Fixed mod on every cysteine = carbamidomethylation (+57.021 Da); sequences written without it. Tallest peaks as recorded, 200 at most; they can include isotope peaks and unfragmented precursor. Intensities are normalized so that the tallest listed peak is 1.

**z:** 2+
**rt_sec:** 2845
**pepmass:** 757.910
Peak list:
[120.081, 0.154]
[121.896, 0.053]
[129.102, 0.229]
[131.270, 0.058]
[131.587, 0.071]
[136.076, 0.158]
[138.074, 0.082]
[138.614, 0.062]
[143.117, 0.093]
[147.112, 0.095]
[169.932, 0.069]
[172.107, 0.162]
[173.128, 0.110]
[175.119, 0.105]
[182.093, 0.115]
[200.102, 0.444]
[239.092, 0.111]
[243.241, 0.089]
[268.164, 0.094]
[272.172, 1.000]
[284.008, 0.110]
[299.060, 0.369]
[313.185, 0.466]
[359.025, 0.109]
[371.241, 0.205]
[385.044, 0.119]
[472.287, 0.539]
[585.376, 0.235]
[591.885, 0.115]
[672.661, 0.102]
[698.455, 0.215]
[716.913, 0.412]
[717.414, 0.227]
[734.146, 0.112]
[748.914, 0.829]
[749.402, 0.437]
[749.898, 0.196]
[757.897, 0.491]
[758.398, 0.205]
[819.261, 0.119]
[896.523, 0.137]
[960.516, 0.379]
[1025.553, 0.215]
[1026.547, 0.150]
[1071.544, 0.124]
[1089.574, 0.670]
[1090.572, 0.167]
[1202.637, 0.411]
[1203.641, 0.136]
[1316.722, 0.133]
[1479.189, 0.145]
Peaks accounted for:
175.119  y(1)
272.172  y(2)
371.241  y(3)
472.287  y(4)
585.376  y(5)
698.455  y(6)
960.516  y(8)
1202.637  y(10)
200.102  b(2)
313.185  b(3)
896.523  y(8)-CH4SO
1071.544  y(9)-H2O
182.093  b(2)-H2O
172.107  a(2)
748.914  prec-H2O++
749.402  prec-NH3++
749.898  prec-NH3++ isotope
1203.641  y(10) isotope
Interpretation: QALLEM(+15.99)DLLTVPR 0.90
Mods: oxidation on M6 | Calculated monoisotopic mass: 1513.8174 Da | Taxon: Homo sapiens | Observed mass: 1513.805 Da | Stretches of unproven order: Q1-A2, L4-E5, M6-D7

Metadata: Sample species: Homo sapiens. Fragmentation | HCD.